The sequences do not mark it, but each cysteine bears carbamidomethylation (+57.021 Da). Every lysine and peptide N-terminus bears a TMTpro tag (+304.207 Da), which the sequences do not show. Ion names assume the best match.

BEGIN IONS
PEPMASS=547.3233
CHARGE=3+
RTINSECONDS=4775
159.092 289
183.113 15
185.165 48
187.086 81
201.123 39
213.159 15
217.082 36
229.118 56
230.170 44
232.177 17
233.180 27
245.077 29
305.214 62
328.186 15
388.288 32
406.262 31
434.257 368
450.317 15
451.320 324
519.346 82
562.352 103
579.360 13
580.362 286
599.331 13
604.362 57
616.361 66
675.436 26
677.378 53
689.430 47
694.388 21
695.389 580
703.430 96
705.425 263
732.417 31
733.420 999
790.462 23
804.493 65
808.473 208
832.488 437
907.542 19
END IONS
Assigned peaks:
451.32  y1
580.36  y2
695.39  y3
808.47  y4
907.54  y5
434.26  b1
733.42  b3
832.49  b4
562.35  y2-18
677.38  y3-18
790.46  y4-18
406.26  a1
519.35  a2
705.43  a3
804.49  a4
185.17  VI-28 internal
201.12  ID-28 internal
213.16  VI internal
217.08  DE-28 internal
229.12  ID internal
245.08  DE internal
328.19  VID internal
159.09  W immonium
305.21  intact tag
Assignment: ELWVIDEK (confidence 0.99)
Molecular formula: C64[13C]14H124N12[15N]4O21 | Precursor mass error: +0.2 ppm | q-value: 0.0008 | Protein's organism: Rattus norvegicus

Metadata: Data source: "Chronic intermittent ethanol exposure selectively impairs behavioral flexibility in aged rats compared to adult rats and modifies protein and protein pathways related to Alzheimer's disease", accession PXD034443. organism=Rattus norvegicus. Recorded for this sample: material: hippocampus; time: aged (70 weeks old at start); tmt mix: ethanol gavage and water gavage rats; fraction: 2. Protein digestion was performed with trypsin. What were the spectra measured on? Q Exactive HF.